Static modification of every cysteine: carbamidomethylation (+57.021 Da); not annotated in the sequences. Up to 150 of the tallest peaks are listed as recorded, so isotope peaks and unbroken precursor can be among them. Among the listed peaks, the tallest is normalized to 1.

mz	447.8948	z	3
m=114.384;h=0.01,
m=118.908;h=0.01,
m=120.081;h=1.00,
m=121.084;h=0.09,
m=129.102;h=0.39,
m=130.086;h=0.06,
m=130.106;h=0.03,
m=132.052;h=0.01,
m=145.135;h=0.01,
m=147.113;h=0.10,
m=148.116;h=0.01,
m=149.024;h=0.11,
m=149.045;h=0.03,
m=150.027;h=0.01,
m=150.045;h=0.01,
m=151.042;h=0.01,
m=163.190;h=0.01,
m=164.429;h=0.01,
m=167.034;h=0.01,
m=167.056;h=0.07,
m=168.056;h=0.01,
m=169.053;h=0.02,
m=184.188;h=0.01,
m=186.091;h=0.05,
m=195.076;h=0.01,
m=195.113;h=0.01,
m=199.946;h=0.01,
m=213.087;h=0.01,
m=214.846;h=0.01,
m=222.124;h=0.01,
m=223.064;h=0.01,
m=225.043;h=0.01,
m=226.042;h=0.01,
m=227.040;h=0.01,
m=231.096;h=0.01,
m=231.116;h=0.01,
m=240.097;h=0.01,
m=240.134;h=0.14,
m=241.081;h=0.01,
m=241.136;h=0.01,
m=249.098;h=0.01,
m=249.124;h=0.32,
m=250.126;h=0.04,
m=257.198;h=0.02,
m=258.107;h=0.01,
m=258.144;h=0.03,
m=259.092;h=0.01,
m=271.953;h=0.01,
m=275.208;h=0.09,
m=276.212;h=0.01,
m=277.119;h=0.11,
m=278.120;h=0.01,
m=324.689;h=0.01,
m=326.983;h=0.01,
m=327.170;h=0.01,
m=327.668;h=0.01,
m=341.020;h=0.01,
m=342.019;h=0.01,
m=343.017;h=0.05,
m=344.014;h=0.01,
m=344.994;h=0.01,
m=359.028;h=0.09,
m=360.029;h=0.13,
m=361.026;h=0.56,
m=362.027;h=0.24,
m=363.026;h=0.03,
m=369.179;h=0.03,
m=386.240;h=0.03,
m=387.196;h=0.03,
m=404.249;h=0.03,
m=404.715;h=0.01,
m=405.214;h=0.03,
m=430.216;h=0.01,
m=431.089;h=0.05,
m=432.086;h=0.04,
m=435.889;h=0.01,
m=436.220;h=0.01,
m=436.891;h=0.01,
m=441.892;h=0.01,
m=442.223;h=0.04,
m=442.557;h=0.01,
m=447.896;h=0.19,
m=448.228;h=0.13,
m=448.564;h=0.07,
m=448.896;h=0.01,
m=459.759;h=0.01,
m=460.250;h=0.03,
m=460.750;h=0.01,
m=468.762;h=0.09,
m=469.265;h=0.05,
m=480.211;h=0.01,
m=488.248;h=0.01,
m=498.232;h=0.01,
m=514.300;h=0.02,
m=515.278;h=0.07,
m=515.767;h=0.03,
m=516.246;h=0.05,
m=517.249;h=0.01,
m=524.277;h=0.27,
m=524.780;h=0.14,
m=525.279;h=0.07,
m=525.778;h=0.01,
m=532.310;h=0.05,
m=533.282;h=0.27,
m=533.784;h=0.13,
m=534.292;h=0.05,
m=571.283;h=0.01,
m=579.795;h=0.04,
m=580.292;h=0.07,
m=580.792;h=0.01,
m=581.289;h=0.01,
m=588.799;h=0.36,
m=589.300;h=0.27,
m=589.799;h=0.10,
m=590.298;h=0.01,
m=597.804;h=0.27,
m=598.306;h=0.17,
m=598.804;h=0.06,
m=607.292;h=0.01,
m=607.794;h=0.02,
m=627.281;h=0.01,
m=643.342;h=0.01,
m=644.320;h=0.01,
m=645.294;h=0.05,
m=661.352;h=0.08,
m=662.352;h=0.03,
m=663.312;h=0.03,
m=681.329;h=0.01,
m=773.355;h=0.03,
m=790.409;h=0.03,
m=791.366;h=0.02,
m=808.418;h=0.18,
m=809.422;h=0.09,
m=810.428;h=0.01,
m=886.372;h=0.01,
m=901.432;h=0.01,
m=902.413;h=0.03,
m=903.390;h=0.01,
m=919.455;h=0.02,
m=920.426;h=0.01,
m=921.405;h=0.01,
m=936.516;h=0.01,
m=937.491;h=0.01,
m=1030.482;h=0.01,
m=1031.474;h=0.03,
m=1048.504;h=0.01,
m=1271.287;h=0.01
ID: FEEKFEQEKK
ID confidence: 0.99
Intensity explained: 70% | Backbone bonds with an ion: 9 of 9 | From protein: Protein FAM13C (FAM13C, Q8NE31) | Position in protein: 303-312
Peaks accounted for: Imm-F (120.081), Imm-F M+1 (121.084), y1-H2O (129.102), y1-NH3 (130.086), y1-H2O M+1 (130.106), y1 (147.113), y1 M+1 (148.116), internal-EE-CO (231.096), internal-EQ-H2O (240.097), internal-EE-H2O (241.081), a2 (249.124), a2 M+1 (250.126), y2-H2O (257.198), internal-EQ (258.107), y4-NH3++ (258.144), internal-EE (259.092), y2 (275.208), y2 M+1 (276.212), b2 (277.119), b2 M+1 (278.120), y3-H2O (386.240), y3 (404.249), y6++ (404.715), internal-EKF (405.214), precursor-H2O+++ (441.892), precursor-NH3+++ (442.223), precursor-NH3+++ M+1 (442.557), precursor+++ (447.896), precursor+++ M+1 (448.228), precursor+++ M+2 (448.564), precursor+++ M+3 (448.896), y7-H2O++ (459.759), y7-NH3++ (460.250), y7-NH3++ M+1 (460.750), y7++ (468.762), y7++ M+1 (469.265), y4-H2O (514.300), y4-NH3 (515.278), b4-H2O (516.246), b4-H2O M+1 (517.249), y8-H2O++ (524.277), y8-H2O++ M+1 (524.780), y8-H2O++ M+2 (525.279), y8-H2O++ M+3 (525.778), y4 (532.310), y8++ (533.282), y8++ M+1 (533.784), y9-H2O++ (588.799), y9-H2O++ M+1 (589.300), y9-H2O++ M+2 (589.799), y9-H2O++ M+3 (590.298), y9++ (597.804), y9++ M+1 (598.306), y9++ M+2 (598.804), y5-H2O (643.342), y5-NH3 (644.320), y5 (661.352), y5 M+1 (662.352), b5-H2O (663.312), b5 (681.329), y6-H2O (790.409), y6 (808.418), y6 M+1 (809.422), y6 M+2 (810.428), b7-NH3 (921.405), y7 (936.516)

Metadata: The origin of the sample is Homo sapiens. Proteolytic enzyme: trypsin. Fragmentation method: HCD.